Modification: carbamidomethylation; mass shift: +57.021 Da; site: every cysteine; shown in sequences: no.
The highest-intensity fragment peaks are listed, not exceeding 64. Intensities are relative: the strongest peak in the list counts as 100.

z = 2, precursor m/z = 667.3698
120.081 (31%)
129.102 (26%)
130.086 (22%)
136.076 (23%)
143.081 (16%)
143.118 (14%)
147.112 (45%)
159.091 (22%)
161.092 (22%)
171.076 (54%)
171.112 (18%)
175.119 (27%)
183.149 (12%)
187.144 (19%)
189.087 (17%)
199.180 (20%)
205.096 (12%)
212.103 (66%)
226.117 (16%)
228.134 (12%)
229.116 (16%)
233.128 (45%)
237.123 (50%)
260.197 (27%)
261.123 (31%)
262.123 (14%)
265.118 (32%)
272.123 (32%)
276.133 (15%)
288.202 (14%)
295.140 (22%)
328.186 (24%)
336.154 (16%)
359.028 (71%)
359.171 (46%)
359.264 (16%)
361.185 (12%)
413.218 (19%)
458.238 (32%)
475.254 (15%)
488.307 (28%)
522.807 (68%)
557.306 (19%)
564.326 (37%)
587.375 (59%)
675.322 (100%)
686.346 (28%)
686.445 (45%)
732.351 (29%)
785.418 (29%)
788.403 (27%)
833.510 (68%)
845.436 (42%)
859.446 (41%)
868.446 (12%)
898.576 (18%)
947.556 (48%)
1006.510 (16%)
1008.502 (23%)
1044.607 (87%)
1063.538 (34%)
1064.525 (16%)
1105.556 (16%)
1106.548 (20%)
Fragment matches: y9 (1044.607); y7 (833.510); y9++ (522.807); y5 (587.375); b2-H2O (171.076); y8 (947.556); int. PNF (359.171); y6 (686.445); y1 (147.112); y10-H2O++ (564.326); int. PNFV (458.238); b3-H2O (272.123); imm. F (120.081); int. PNFVVE (686.346); y4 (488.307); y2 (260.197); y1-H2O (129.102); int. VVE (328.186); a2 (161.092); y1-NH3 (130.086); int. PNFVV (557.306); b2 (189.087); y3 (359.264); int. FVVE (475.254); int. NFV (361.185)
Peptide: TSTPNFVVEVIK
Est. probability: 0.99
Alternatives: -
Monoisotopic mass: 1332.7289 Da
Intensity explained: 46%
Bonds covered: 10 of 11
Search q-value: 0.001
Species: Homo sapiens

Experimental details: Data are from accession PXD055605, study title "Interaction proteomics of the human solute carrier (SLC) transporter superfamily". Species: Homo sapiens. Affinity purification–mass spectrometry map of protein interactors for about 400 human solute carrier transporters, each expressed as a doxycycline-inducible strep-HA-tagged bait in HEK 293 cells. This subset holds two biological replicate pulldowns of a single bait, SLC15A3. The peptides result from digestion with trypsin. Data were collected with HCD fragmentation on Q Exactive.